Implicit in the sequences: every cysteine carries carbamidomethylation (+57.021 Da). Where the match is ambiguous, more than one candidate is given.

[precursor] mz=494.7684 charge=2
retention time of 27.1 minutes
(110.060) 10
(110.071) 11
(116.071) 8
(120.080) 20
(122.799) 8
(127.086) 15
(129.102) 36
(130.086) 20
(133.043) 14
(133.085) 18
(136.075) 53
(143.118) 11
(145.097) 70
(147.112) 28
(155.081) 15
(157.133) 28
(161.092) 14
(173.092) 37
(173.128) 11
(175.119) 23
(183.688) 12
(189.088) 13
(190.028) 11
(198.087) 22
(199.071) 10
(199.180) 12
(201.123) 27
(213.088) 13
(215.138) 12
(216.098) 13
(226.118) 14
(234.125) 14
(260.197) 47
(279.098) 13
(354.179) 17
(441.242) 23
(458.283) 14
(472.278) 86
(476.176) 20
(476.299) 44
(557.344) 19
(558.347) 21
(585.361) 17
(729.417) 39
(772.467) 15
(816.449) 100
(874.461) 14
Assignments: {"129.102": "y_1-H2O", "130.086": "y_1-NH3", "145.097": "a_2", "147.112": "y_1", "155.081": "b_2-H2O", "161.092": "TS-CO internal", "173.092": "b_2", "173.128": "SL-CO internal", "189.088": "TS internal", "201.123": "SL internal", "213.088": "PD internal", "260.197": "y_2", "472.278": "y_4", "585.361": "y_5", "729.417": "y_7", "816.449": "y_8"}
Plausible peptides:
- ATSGSLPDLK, 0.99
Elemental formula: C42H73N11O16; Monoisotopic mass: 987.5237 Da; Bond coverage: 6 of 9; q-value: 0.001; Neutral mass: 987.522 Da; Order not fixed by the main ion series: A1-T2, G4-S5, P7-D8

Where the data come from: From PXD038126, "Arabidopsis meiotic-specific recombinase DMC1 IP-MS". The analysed material came from Arabidopsis thaliana. Sample details: treatment: anti-FLAG immunoprecipitation. The digest was prepared with trypsin. Acquisition details: instrument Orbitrap Fusion Lumos, fragmentation HCD.